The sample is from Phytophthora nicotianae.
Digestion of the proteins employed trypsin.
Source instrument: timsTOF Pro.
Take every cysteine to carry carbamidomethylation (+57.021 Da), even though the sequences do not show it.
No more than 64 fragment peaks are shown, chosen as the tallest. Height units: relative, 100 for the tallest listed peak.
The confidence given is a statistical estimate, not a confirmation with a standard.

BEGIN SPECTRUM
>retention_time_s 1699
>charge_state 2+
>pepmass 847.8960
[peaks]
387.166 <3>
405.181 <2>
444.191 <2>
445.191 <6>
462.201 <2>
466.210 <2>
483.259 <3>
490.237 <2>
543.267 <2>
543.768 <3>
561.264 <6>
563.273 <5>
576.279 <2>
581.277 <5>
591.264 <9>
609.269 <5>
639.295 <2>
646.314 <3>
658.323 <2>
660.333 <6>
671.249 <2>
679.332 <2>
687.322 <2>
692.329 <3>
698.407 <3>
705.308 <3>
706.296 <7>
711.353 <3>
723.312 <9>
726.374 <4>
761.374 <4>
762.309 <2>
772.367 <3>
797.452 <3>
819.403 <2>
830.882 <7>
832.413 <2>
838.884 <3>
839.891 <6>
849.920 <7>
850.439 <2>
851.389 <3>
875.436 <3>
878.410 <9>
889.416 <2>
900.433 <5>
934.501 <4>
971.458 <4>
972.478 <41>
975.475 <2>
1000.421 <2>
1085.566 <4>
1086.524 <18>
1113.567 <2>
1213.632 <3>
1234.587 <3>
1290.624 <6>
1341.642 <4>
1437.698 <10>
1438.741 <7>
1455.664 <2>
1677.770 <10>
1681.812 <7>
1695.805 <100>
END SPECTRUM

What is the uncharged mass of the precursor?
The value is 1693.777 Da, the product of (m/z − 1.00728) and 2.

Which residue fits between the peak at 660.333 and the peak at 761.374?
The gap equals 101.041 and corresponds to threonine (T), which has a residue mass of 101.048.

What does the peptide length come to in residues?
Residues: 15.

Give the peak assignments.
y(4) 490.237 | y(5) +A 561.264 | y(6) +V 660.333 | y(7) +T 761.374 | y(8) +N 875.436 | y(9) +P 972.478 | y(10) +N 1086.524 | y(10) 2+ 543.768 | y(12) +GF 1290.624 | y(13) +F 1437.698 | b(3) +EQF 405.181 | b(4) +G 462.201 | b(5) +F 609.269 | b(6) +N 723.312 | b(3)-H2O 387.166 | b(4)-H2O 444.191 | b(5)-H2O 591.264 | b(6)-H2O 705.308 | b(6)-NH3 706.296 | a(5) 581.277 | precursor-H2O 2+ 838.884 | FGFN internal 466.210 | PNTVA internal 483.259

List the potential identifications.
EQFGFNPNTVADEAR, almost certain

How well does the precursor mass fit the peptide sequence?
Against the calculated m/z of 847.8921, the error is +4.6 ppm.

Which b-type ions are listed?
b3, b4, b5 and b6.

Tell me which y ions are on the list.
y4, y5, y6, y7, y8, y9, y10, y12 and y13.